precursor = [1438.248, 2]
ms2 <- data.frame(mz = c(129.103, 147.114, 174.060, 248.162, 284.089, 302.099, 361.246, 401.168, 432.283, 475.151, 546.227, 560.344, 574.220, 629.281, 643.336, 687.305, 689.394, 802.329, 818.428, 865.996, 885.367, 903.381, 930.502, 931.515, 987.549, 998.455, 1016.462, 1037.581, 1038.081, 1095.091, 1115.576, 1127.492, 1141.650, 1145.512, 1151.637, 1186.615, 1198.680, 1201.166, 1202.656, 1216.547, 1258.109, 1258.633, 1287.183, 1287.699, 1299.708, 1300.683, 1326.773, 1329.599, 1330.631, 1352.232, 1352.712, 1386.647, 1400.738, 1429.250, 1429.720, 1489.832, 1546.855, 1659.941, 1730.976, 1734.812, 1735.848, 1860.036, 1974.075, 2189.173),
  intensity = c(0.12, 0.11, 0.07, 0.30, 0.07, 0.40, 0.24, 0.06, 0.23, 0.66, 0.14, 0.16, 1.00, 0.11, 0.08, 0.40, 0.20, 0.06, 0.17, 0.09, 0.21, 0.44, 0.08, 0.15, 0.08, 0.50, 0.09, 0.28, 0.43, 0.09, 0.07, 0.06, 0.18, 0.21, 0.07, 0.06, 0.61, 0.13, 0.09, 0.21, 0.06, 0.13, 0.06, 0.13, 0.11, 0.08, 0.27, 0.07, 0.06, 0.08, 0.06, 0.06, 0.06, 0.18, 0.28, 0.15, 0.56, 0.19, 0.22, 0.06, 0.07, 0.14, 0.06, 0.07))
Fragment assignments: 147.114: y1 +K, 248.162: y2 +T, 361.246: y3 +L, 432.283: y4 +A, 560.344: y5 +Q, 689.394: y6 +E, 818.428: y7 +E, 931.515: y8 +L, 1141.650: y10 +PL, 1198.680: y11 +G, 1326.773: y12 +K, 1489.832: y13 +Y, 1546.855: y14 +G, 1659.941: y15 +L, 1730.976: y16 +A, 865.996: y16++, 1860.036: y17 +E, 930.502: y17++, 1037.581: y19++ +TL, 2189.173: y20 +D, 1095.091: y20++, 1151.637: y21++ +L, 1201.166: y22++ +V, 1287.183: y24++ +GD, 174.060: b1 +[Acetyl]-M, 475.151: b4 +EGD, 574.220: b5 +V, 687.305: b6 +L, 802.329: b7 +D, 903.381: b8 +T, 1016.462: b9 +L, 1145.512: b10 +E, 1216.547: b11 +A, 1386.647: b13 +LG, 1734.812: b16 +YKG, 1258.109: b23++, 129.103: y1-H2O, 885.367: b8-H2O, 998.455: b9-H2O, 1127.492: b10-H2O, 546.227: a5, 1429.250: precursor-H2O++, 1429.720: precursor-NH3++, 284.089: int(EGD-H2O), 302.099: int(EGD), 401.168: int(EGDV), 1038.081: y19++ M+1
Possible peptides:
1. [Acetyl]-MEGDVLDTLEALGYKGPLLEEQALTK | 0.99
Modified residues: acetylation on the N-terminus | Backbone bonds with an ion: 23 of 25 | Protein match: Protein FAM98B (FAM98B, Q52LJ0) | Position in protein: 12-37 | Taxon: Homo sapiens | Neutral mass: 2874.481 Da

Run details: The origin of the sample is Homo sapiens. Conditions of this sample: extract: whole proteome; method: triplex SILAC (light/medium/heavy), basic reversed-phase fractionation, Q Exactive; silac mix: light DMSO, medium lenalidomide 1 uM, heavy lenalidomide 10 uM; fraction: 15. Fragmentation = HCD.